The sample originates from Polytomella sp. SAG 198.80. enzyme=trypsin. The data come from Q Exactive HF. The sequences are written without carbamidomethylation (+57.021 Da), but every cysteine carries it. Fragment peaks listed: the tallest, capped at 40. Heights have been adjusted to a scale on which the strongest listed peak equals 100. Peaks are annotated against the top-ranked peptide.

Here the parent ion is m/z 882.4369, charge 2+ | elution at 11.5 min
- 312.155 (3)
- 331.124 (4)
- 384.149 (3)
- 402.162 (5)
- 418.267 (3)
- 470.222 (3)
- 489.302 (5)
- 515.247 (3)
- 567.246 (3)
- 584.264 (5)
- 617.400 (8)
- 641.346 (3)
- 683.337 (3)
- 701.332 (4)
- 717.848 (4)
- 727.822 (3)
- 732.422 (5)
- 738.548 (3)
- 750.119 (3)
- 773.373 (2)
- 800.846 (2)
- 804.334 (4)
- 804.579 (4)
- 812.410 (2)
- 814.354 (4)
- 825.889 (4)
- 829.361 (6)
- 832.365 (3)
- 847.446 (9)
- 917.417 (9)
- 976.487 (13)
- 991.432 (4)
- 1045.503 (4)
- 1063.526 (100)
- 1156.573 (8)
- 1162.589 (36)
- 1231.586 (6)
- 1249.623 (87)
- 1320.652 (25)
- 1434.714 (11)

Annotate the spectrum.
1063.526 (y10); 1249.623 (y12); 1162.589 (y11); 1320.652 (y13); 976.487 (y9); 1434.714 (y14); 917.417 (b9); 847.446 (y8); 617.400 (y6); 402.162 (SENA internal); 489.302 (y5); 732.422 (y7); 584.264 (b6-H2O); 1045.503 (y10-H2O); 825.889 (y16++); 331.124 (SEN internal); 717.848 (y14++); 418.267 (y4); 683.337 (b7-H2O); 312.155 (b3-H2O); 515.247 (b5); 773.373 (y15-H2O++)

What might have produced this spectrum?
ISENASVSEDDKASALK (confidence 99%)

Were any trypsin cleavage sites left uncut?
1, namely after K12.